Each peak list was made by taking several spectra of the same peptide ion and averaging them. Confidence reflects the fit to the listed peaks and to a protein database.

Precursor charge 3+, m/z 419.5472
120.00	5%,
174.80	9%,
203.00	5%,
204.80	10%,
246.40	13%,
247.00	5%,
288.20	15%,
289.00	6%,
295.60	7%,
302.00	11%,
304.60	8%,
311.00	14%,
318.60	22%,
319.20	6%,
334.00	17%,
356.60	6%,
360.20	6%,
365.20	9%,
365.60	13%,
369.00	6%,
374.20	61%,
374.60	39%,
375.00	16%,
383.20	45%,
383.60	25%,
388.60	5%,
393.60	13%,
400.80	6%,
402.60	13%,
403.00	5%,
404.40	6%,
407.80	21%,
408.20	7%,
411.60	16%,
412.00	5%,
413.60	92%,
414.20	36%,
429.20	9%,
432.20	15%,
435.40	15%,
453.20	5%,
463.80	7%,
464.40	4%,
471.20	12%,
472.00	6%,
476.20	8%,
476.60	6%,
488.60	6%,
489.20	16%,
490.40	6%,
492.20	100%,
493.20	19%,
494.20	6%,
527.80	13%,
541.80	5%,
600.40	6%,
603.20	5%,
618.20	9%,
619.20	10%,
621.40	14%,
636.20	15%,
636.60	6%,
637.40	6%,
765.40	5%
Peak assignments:
288.20: y2 +LR
435.40: y3 +F
492.20: y4 +G
621.40: y5 +E
463.80: y8(2+) +TGF
527.80: y9(2+) +Q
203.00: b2 +TT
432.20: b4 +QT
489.20: b5 +G
636.20: b6 +F
318.60: b6(2+)
765.40: b7 +E
383.20: b7(2+)
411.60: b8(2+) +G
541.80: b10(2+) +FL
471.20: b5-18
374.20: b7-18(2+)
476.20: b9-18(2+)
120.00: immonium F
490.40: b5 13C
493.20: y4 13C
Peptide candidates: {"TTQTGFEGFLR": "99%"}
Modifications: none
Chemical formula: C56H85N15O18
Explained intensity: 45%
Bonds covered: 9 of 10
Organism: Danio rerio

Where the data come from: In terms of species, the sample is from Danio rerio. For these spectra the fragmentation method was CID. Low-resolution MS/MS; allow 0.5 m/z on fragment masses.